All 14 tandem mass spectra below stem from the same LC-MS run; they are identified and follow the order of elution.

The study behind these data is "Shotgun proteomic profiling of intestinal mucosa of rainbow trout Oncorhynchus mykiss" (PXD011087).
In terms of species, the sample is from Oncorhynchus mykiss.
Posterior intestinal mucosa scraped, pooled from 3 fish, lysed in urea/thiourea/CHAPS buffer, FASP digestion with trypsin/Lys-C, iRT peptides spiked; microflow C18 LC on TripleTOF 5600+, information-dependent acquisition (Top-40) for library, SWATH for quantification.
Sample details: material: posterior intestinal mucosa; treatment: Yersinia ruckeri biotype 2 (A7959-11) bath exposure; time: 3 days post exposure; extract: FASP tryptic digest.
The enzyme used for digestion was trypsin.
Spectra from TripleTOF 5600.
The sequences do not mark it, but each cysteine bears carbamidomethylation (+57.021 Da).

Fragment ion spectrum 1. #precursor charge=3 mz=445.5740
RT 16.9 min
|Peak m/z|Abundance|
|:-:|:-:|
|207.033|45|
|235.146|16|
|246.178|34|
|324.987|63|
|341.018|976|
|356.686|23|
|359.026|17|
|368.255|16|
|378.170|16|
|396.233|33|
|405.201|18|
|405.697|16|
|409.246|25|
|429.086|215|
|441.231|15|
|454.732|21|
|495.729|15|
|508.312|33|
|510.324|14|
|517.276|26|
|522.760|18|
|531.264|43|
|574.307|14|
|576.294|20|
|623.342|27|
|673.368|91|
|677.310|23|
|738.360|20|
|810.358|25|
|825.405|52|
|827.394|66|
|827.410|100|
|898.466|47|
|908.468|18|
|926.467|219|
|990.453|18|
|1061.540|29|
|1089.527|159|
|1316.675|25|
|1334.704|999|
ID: RKPQSDDVYVK - very strong, 99%
Identified fragments: y2 at 246.178 | y3 at 409.246 | y4 at 508.312 | y5 at 623.342 | y6 at 738.360 | y7 at 825.405 | b4 at 510.324 | b6(2+) at 356.686 | b7 at 827.394 | b8 at 926.467 | b9 at 1089.527 | b7-H2O(2+) at 405.201 | b7-NH3(2+) at 405.697 | b8-H2O at 908.468 | b8-H2O(2+) at 454.732 | a8 at 898.466 | a9 at 1061.540 | p at 1334.704

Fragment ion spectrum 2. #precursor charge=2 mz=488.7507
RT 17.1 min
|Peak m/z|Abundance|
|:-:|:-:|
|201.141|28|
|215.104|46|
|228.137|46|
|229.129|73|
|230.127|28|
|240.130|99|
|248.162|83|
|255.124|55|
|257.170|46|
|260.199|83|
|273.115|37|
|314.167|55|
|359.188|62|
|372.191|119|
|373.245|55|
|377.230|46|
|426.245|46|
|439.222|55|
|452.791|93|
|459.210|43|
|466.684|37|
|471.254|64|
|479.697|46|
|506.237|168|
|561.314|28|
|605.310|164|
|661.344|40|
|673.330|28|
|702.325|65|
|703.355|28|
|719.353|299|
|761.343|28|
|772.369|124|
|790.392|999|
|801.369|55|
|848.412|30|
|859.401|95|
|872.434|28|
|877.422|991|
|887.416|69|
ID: VSANVEETK - very strong, 99%
Identified fragments: y2 at 248.162 | y4 at 506.237 | y5 at 605.310 | y6 at 719.353 | y7 at 790.392 | y8 at 877.422 | b4 at 372.191 | b5 at 471.254 | y3-H2O at 359.188 | y6-NH3 at 702.325 | y7-H2O at 772.369 | y8-H2O at 859.401 | b3-H2O at 240.130 | internal VEET at 459.210

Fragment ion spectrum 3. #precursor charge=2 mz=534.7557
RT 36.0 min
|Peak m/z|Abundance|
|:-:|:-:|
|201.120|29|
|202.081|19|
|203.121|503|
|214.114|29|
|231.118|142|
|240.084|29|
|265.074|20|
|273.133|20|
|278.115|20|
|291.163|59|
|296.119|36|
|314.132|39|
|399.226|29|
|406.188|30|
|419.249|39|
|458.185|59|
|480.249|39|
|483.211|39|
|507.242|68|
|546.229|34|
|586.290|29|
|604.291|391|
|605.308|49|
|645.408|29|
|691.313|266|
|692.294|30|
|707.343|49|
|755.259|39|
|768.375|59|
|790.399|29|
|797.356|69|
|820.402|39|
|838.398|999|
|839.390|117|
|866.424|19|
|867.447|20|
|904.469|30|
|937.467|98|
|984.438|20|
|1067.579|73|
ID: MVFSPTDGSK - very strong, 99%
Identified fragments: y3 at 291.163 | y4 at 406.188 | y5 at 507.242 | y6 at 604.291 | y7 at 691.313 | y8 at 838.398 | y9 at 937.467 | b2 at 231.118 | y6-H2O at 586.290 | a2 at 203.121 | internal PTD at 314.132 | internal PTDGS at 458.185

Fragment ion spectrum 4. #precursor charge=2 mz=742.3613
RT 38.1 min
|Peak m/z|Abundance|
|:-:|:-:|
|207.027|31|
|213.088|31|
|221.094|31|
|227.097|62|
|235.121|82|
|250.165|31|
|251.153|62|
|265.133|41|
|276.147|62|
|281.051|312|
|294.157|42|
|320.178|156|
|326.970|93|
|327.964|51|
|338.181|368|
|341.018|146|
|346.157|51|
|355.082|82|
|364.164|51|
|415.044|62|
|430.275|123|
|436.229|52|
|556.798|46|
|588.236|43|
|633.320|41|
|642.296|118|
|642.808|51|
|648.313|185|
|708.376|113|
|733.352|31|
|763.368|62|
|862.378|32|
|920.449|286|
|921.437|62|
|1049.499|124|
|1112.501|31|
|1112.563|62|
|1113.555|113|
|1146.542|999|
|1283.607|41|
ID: TVHPEPDYDAALR - very strong, 99%
Identified fragments: y4 at 430.275 | y6 at 708.376 | y8 at 920.449 | y9 at 1049.499 | y10 at 1146.542 | y11 at 1283.607 | y11(2+) at 642.296 | b3 at 338.181 | b3-H2O at 320.178 | p-H2O(2+) at 733.352 | internal PD at 213.088 | internal HP at 235.121 | internal HPE at 364.164

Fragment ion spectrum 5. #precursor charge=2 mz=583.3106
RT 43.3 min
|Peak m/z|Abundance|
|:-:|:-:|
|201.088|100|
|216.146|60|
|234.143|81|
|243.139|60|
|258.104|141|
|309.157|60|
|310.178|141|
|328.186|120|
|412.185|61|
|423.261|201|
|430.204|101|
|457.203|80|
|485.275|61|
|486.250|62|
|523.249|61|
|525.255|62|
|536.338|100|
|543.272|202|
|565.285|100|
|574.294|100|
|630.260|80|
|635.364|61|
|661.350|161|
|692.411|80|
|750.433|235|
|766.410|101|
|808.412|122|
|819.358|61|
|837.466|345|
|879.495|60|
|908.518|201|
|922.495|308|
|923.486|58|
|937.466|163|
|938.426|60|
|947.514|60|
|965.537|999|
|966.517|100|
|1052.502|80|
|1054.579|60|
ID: AEGASDVILYK - very strong, 99%
Identified fragments: y2 at 310.178 | y3 at 423.261 | y4 at 536.338 | y6 at 750.433 | y7 at 837.466 | y8 at 908.518 | y9 at 965.537 | b2 at 201.088 | b3 at 258.104 | b7 at 630.260 | y9-H2O at 947.514 | p-H2O(2+) at 574.294 | internal DVI at 328.186

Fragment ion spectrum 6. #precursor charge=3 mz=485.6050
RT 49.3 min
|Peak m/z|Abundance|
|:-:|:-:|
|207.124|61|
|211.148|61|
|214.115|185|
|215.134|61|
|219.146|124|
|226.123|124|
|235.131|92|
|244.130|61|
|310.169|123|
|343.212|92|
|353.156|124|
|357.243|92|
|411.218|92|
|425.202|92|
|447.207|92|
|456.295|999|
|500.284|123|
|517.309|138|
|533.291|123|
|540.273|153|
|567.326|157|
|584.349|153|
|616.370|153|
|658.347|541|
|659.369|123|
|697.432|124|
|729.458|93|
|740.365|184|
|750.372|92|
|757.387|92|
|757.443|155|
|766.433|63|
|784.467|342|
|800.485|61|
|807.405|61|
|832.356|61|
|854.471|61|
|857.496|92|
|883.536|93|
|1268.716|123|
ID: GDVTAQVSLQPALR - strong, 90%
Identified fragments: y4 at 456.295 | y5 at 584.349 | y6 at 697.432 | y7 at 784.467 | y8 at 883.536 | y5-NH3 at 567.326 | b8-H2O at 740.365 | a3 at 244.130

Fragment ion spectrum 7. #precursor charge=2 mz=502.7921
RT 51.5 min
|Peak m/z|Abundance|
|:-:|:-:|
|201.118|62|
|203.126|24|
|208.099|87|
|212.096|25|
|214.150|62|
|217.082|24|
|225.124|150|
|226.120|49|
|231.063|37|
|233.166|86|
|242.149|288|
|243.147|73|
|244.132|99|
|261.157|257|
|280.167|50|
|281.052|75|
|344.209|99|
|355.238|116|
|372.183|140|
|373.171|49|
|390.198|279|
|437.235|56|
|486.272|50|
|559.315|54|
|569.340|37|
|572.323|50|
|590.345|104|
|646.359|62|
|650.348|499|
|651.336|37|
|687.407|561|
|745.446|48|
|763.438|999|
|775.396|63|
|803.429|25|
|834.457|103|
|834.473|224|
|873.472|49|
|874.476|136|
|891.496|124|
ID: LQIFIENK - strong, 85%; or LQLFLENK - very weak, 10%
The sequence fits with Ile and with Leu.
Identified fragments (best match): y2 at 261.157 | y3 at 390.198 | y5 at 650.348 | y6 at 763.438 | y7 at 891.496 | b2 at 242.149 | b3 at 355.238 | y2-H2O at 243.147 | y2-NH3 at 244.132 | y3-H2O at 372.183 | y3-NH3 at 373.171 | y7-H2O at 873.472 | y7-NH3 at 874.476 | b2-NH3 at 225.124

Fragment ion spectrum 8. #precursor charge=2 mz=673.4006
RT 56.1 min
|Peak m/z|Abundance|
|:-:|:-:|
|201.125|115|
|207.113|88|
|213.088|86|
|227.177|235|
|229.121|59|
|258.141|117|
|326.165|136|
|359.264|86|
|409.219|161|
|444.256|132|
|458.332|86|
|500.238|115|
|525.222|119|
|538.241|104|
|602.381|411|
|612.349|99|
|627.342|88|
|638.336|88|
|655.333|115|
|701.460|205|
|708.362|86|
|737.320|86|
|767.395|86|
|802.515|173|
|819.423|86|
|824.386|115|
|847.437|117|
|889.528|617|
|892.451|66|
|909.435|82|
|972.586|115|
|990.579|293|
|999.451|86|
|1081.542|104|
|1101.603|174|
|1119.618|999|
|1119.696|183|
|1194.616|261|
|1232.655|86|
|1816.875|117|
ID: LIETSTVGSVVLK - very strong, 99%
Identified fragments: y3 at 359.264 | y4 at 458.332 | y6 at 602.381 | y7 at 701.460 | y8 at 802.515 | y9 at 889.528 | y10 at 990.579 | y11 at 1119.618 | b2 at 227.177 | y10-H2O at 972.586 | y11-H2O at 1101.603 | b6-H2O at 627.342 | internal TV at 201.125

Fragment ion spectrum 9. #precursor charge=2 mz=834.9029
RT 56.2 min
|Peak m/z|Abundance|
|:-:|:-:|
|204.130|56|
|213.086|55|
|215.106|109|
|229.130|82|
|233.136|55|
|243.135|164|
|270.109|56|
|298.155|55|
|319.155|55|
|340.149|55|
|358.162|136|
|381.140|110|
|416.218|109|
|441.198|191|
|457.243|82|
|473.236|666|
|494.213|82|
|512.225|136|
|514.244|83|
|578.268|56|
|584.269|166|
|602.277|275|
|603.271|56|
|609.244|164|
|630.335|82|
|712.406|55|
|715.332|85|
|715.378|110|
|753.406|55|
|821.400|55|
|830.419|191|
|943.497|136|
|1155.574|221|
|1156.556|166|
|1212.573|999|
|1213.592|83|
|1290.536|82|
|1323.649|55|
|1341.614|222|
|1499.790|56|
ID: VDIEGPDLDIEGPDGK - very strong, 99%
Identified fragments: y3 at 319.155 | y4 at 416.218 | y5 at 473.236 | y6 at 602.277 | y11 at 1155.574 | y12 at 1212.573 | y13 at 1341.614 | b2 at 215.106 | b5 at 514.244 | y6-H2O at 584.269 | b8-H2O at 821.400 | internal PD at 213.086 | internal IE at 243.135 | internal GPD at 270.109 | internal DIE-H2O at 340.149 | internal DIE at 358.162 | internal PDLD at 441.198

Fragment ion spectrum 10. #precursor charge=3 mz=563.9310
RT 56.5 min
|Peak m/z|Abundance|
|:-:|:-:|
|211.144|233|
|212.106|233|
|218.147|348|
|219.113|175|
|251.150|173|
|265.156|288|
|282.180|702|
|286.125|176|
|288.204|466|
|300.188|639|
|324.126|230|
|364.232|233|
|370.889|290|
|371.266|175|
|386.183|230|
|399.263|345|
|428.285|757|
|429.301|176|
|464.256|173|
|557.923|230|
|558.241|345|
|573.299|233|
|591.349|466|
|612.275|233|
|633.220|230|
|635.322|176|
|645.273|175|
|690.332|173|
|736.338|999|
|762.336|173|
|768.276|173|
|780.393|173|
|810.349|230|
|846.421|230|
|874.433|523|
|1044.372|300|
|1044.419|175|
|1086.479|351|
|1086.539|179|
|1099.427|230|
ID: AFTFHGDCYYPLAK - strong, 90%
Identified fragments: y2 at 218.147 | y4 at 428.285 | y5 at 591.349 | y9 at 1086.479 | y10(2+) at 612.275 | y12(2+) at 736.338 | b2 at 219.113 | b9 at 1099.427 | p-H2O(3+) at 557.923 | internal PLA at 282.180 | internal TFH at 386.183

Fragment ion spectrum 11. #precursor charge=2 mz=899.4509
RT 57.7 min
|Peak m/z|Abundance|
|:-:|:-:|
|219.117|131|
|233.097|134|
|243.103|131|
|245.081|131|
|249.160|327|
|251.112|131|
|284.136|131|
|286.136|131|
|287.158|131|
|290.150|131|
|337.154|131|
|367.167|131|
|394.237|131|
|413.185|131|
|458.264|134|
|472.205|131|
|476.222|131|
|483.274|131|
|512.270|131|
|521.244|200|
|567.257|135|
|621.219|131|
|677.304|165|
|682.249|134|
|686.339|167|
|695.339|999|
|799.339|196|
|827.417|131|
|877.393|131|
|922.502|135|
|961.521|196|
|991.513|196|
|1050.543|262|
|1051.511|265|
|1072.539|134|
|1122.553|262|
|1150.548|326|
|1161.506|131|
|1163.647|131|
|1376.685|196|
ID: IYGADDIELLPDAQHK - strong, 90%
Identified fragments: y4 at 483.274 | y6 at 695.339 | y9 at 1050.543 | y10 at 1163.647 | b8 at 877.393 | y12-NH3 at 1376.685 | a2 at 249.160

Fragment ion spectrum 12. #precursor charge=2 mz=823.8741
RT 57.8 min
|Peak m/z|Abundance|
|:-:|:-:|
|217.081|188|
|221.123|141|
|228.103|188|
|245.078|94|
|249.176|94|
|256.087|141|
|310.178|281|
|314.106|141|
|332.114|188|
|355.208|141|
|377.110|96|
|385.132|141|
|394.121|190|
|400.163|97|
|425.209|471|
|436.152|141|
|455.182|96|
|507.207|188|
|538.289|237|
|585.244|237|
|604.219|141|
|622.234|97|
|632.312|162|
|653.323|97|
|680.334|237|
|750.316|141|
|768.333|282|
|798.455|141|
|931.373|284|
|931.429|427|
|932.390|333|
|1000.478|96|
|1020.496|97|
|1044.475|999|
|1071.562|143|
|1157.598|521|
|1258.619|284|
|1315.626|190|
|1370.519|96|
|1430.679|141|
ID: SEDGTLLYDDIDYK - very strong, 99%
Identified fragments: y2 at 310.178 | y3 at 425.209 | y4 at 538.289 | y5 at 653.323 | y6 at 768.333 | y8 at 1044.475 | y10 at 1258.619 | y11 at 1315.626 | y12 at 1430.679 | b2 at 217.081 | b3 at 332.114 | y6-H2O at 750.316 | b6-H2O at 585.244 | internal ED at 245.078 | internal LYDD at 507.207

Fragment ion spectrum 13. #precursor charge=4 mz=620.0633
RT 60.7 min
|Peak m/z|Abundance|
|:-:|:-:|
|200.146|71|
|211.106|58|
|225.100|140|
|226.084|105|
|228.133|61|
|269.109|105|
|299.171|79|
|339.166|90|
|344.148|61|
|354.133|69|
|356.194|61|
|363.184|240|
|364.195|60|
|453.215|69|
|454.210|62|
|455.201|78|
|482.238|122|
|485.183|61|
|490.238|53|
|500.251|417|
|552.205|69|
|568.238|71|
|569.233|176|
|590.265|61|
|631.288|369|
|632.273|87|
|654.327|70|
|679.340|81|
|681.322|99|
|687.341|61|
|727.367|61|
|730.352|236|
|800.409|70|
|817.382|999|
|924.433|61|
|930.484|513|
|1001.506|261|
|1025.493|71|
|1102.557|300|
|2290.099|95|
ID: AVQNLDDIKNTYTALSVMHSEK - strong, 90%
Identified fragments: y3 at 363.184 | y4 at 500.251 | y5 at 631.288 | y6 at 730.352 | y7 at 817.382 | y8 at 930.484 | y9 at 1001.506 | y10 at 1102.557 | b3 at 299.171 | y4-H2O at 482.238 | y20-NH3 at 2290.099 | b12-H2O(2+) at 679.340 | internal VQ at 228.133 | internal QNL at 356.194 | internal MHSE at 485.183

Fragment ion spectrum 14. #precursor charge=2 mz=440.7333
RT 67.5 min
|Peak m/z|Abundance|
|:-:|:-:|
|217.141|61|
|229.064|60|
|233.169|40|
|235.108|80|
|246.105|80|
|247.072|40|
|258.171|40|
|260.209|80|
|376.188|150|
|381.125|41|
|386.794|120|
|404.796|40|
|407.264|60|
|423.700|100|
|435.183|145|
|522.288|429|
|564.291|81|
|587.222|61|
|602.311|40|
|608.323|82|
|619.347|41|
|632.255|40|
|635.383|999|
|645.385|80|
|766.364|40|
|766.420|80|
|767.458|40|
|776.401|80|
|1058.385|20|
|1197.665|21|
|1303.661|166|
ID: NMLDFLK - very strong, 98%
Identified fragments: y3 at 407.264 | y4 at 522.288 | y5 at 635.383 | y6 at 766.420 | b2-NH3 at 229.064 | internal LDF at 376.188